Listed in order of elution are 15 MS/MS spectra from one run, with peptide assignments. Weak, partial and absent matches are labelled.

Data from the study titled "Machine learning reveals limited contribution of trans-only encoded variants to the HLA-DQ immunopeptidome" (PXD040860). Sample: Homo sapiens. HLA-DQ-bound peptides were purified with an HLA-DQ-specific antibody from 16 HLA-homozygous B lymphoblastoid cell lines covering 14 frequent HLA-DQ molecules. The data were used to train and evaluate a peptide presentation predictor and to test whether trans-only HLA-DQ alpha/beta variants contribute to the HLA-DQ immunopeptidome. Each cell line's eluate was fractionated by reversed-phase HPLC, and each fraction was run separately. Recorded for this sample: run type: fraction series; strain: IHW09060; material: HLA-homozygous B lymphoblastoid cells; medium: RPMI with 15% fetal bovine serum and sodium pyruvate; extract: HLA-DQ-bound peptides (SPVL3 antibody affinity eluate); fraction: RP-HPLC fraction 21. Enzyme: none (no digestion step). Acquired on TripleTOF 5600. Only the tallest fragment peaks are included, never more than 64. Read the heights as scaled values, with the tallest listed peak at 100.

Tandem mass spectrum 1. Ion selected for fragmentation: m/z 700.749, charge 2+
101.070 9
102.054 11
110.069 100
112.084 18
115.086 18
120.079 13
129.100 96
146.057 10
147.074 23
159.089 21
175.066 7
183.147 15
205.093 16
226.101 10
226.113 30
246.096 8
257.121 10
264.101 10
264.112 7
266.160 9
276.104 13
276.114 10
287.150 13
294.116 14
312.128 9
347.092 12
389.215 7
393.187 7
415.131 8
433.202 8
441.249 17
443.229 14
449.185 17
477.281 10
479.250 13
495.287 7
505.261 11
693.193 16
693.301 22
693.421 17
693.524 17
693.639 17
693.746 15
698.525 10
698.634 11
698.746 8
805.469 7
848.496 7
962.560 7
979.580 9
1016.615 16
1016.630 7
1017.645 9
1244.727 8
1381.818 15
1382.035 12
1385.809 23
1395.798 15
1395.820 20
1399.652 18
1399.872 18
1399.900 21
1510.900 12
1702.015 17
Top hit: unassigned

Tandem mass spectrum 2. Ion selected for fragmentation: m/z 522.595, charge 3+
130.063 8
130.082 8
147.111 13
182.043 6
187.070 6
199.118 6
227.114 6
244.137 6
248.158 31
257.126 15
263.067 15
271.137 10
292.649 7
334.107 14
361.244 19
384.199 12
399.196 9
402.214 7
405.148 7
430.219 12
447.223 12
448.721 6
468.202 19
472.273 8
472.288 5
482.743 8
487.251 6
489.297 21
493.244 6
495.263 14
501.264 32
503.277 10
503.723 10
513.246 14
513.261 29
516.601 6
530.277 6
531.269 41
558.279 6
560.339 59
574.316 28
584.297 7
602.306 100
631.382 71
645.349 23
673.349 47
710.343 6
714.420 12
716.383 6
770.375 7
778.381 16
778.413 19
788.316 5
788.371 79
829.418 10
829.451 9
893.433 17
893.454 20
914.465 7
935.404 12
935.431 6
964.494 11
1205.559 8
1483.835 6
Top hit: RSWTAADM[Oxidation]AAQITK
Est. probability: 99%
Theoretical neutral mass: 1564.7668 Da
Peak assignments:
130.082: y1-NH3
147.111: y1
187.070: int. AD
227.114: b2-NH3
244.137: b2
248.158: y2
257.126: b4-H2O++
263.067: int. DM[Oxidation]
271.137: int. AAQ
292.649: b5-H2O++
334.107: int. ADM[Oxidation]
361.244: y3
402.214: a3
405.148: int. AADM[Oxidation]
430.219: b3
447.223: y8++
468.202: b8++
472.273: y4-NH3
482.743: y9++
489.297: y4
501.264: parent-CH4SO+++
503.277: a4
503.723: b9++
513.261: b4-H2O
516.601: parent-H2O+++
531.269: b4
560.339: y5
574.316: a5
584.297: b5-H2O
602.306: b5
631.382: y6
645.349: a6
673.349: b6
710.343: b13++
714.420: y7-CH4SO
770.375: b7-H2O
778.413: y7
788.371: b7
829.451: y8-CH4SO
893.433: y8
935.404: b8
964.494: y9
1205.559: b11

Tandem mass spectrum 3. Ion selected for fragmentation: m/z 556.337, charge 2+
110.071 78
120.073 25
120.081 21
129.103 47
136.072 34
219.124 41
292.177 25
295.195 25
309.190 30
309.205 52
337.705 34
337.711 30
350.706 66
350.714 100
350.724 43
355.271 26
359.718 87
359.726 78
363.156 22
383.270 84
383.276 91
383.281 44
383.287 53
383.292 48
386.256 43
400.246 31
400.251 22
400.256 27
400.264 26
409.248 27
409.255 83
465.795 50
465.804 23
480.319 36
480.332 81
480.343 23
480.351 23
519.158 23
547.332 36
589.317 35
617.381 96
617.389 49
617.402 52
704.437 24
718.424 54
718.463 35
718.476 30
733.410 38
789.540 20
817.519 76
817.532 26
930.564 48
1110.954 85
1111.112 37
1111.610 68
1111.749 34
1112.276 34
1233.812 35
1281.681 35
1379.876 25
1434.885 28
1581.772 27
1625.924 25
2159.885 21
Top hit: RILPHTVLY
Est. probability: 75%
Peak assignments:
110.071: immonium H
309.205: b5++
350.714: b6-H2O++
355.271: a3
359.718: b6++
383.276: b3
400.251: b7-H2O++
409.255: b7++
465.795: b8++
480.332: b4
547.332: parent-H2O++
617.389: b5
718.424: b6
817.519: b7
930.564: b8

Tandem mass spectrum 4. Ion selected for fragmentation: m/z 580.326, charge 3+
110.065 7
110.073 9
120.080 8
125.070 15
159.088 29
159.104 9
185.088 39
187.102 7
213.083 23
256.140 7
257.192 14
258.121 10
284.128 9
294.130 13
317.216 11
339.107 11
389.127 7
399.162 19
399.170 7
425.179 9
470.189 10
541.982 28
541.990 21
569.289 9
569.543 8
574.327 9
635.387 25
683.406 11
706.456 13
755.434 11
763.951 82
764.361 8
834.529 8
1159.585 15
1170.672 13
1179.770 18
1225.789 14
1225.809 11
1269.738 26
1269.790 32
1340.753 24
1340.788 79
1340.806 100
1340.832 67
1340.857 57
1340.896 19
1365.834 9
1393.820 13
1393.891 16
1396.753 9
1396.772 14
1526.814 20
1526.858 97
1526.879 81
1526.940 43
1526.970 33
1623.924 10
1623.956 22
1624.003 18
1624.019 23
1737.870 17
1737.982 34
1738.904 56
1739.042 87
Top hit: DPWAVSPRRKLISVD
Est. probability: 90%
Theoretical neutral mass: 1737.9526 Da
Peak assignments:
185.088: a2
213.083: b2
399.170: b3
470.189: b4
541.982: y14+++
569.289: b5
574.327: parent-H2O+++
635.387: y11++
755.434: y13-NH3++
763.951: y13++
1170.672: y10
1269.738: y11
1340.806: y12
1526.879: y13
1623.924: y14

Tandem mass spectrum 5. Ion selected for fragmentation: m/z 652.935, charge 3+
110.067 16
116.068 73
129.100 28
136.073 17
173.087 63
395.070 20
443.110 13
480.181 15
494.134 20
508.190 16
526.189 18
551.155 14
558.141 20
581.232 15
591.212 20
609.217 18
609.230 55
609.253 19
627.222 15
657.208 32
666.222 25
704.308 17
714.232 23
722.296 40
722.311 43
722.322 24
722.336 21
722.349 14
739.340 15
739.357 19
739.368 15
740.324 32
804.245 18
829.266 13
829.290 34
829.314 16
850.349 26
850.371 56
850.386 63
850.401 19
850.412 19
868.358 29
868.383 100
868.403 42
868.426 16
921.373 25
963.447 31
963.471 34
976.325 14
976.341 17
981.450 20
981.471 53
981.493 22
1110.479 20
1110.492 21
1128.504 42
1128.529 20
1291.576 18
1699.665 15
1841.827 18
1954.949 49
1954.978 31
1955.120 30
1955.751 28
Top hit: no confident match

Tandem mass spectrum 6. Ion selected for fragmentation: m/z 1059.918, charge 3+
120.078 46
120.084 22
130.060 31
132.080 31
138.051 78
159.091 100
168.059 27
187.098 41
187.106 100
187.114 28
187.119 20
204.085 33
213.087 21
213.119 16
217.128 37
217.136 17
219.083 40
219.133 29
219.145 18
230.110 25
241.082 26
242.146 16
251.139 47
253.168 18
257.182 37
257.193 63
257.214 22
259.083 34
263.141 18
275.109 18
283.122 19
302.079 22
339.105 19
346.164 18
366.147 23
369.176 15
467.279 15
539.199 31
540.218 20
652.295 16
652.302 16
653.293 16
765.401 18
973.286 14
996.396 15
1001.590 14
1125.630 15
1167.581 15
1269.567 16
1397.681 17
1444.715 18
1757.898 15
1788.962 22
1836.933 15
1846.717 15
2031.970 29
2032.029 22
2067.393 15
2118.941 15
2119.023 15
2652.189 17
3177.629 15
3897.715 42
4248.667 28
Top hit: unassigned

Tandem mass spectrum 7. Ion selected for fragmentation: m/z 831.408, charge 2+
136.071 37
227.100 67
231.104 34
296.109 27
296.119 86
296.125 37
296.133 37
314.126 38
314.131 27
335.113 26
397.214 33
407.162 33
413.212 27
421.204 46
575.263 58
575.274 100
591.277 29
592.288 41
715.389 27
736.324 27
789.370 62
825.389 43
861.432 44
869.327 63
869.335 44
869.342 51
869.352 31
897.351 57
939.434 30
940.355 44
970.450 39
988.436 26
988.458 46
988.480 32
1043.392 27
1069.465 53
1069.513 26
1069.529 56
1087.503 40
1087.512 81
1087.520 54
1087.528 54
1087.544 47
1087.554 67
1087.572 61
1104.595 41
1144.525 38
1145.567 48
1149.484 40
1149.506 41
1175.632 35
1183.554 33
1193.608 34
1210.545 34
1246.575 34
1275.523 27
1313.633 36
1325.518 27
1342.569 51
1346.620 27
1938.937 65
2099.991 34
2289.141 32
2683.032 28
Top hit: EPHFVGSAYVPESVGS
Est. probability: 90%
Theoretical neutral mass: 1660.7733 Da
Peak assignments:
227.100: b2
413.212: b8++
575.263: y6
592.288: b5-H2O
736.324: b7-H2O
825.389: b8
970.450: b9-H2O
988.458: b9
1069.513: b10-H2O
1087.520: b10
1313.633: b12

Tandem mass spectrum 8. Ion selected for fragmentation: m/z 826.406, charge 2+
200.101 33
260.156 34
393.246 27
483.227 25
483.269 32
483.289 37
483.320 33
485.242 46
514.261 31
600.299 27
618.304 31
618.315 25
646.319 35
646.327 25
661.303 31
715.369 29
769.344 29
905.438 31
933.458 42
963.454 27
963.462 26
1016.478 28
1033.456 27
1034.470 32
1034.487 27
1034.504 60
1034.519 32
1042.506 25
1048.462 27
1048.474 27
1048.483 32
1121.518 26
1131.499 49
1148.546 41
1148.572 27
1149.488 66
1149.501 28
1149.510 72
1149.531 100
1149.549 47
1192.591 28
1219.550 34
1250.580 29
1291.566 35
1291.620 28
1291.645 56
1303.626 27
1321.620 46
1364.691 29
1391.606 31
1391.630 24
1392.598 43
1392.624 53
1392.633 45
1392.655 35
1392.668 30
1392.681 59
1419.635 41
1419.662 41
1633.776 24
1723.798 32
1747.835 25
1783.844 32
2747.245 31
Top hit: ELLFDTIDSSEVNVA
Est. probability: 80%
Peak assignments:
600.299: b5-H2O
618.304: y6
618.315: b5
933.458: y9
1016.478: b9-H2O
1034.504: b9
1149.531: y11
1250.580: b11
1392.655: y13-NH3

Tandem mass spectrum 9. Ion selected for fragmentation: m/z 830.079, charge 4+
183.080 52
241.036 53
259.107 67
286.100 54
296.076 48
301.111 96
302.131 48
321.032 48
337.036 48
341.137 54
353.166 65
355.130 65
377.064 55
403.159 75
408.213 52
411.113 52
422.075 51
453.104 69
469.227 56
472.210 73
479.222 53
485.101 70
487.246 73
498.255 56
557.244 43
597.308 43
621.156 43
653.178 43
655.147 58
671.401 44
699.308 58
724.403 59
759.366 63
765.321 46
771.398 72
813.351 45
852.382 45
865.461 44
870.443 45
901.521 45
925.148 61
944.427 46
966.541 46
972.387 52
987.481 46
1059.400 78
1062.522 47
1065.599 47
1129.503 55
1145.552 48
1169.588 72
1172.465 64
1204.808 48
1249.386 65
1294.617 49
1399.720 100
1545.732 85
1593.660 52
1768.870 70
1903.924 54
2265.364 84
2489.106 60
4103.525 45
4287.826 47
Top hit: not identified

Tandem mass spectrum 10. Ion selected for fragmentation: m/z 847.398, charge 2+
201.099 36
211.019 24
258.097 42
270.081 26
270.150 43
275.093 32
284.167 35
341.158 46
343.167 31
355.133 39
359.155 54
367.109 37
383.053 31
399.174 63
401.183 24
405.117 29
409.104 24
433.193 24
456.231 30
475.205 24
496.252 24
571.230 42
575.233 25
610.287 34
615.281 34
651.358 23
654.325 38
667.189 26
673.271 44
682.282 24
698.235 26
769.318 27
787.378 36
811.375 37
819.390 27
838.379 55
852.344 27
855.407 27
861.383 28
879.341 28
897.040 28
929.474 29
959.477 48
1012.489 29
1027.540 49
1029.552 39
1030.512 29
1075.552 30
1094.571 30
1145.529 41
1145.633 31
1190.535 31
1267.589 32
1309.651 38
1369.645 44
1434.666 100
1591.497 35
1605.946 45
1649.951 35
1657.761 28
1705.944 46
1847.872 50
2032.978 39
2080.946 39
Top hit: unidentified

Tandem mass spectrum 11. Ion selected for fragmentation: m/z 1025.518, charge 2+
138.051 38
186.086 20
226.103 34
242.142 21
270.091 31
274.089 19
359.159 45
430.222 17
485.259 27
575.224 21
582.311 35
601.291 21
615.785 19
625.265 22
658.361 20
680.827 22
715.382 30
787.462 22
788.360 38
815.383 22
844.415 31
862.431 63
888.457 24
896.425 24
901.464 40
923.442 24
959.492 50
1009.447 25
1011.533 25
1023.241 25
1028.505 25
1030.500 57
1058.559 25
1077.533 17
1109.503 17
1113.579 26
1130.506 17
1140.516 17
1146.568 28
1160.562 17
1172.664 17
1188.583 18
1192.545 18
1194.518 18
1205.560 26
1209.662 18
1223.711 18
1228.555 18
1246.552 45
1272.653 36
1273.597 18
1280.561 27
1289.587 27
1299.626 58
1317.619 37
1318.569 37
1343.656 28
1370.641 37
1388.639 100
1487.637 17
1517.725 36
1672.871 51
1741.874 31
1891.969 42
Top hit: unassigned

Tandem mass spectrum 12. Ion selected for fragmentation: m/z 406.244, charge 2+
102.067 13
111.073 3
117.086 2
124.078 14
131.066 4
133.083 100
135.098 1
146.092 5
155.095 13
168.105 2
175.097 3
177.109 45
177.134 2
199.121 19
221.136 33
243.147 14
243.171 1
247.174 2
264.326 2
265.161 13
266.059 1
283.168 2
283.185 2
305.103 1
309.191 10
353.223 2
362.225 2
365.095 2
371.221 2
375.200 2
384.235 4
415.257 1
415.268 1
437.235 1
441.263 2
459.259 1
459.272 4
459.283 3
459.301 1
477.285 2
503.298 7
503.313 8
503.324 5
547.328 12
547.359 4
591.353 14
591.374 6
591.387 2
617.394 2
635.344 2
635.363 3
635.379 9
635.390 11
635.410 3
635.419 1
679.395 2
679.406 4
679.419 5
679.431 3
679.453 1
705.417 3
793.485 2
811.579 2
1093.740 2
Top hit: none found

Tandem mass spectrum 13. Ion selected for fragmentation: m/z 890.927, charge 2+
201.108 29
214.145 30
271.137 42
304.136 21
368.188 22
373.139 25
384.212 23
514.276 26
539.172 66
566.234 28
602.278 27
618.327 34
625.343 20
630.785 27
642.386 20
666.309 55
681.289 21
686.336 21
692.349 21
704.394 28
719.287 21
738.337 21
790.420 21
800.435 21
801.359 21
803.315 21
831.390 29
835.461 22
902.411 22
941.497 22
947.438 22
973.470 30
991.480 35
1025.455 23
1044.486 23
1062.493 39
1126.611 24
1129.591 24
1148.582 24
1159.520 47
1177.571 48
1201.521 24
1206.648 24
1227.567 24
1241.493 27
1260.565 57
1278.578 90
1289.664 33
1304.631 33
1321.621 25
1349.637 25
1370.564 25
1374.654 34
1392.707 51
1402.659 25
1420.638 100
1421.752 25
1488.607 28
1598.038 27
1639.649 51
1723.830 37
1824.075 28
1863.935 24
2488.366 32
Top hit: no reliable match

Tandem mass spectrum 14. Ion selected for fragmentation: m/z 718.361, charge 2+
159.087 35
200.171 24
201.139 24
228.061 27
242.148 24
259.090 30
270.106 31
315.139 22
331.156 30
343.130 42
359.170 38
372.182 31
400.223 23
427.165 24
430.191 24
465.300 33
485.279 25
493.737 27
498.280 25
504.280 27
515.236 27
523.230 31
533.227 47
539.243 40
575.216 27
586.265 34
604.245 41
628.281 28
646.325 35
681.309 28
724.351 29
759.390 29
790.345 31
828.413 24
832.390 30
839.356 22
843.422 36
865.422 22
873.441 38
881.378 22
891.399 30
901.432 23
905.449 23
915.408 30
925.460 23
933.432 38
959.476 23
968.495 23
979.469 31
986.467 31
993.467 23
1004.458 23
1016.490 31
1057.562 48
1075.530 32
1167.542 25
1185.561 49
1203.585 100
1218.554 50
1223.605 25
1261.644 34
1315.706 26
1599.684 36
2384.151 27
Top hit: not identified

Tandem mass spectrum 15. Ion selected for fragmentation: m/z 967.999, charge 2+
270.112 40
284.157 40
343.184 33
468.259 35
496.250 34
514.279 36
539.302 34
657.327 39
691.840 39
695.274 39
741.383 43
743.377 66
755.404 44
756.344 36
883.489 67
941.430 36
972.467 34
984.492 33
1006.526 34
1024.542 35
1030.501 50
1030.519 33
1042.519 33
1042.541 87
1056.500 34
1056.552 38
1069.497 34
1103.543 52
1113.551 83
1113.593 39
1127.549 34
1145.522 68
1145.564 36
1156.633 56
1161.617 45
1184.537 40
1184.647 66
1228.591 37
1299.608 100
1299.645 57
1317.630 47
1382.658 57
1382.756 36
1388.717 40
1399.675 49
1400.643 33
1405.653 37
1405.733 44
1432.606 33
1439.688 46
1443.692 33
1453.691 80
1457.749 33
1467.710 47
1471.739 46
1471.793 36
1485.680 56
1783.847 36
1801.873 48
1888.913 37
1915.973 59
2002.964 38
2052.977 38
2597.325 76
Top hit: not identified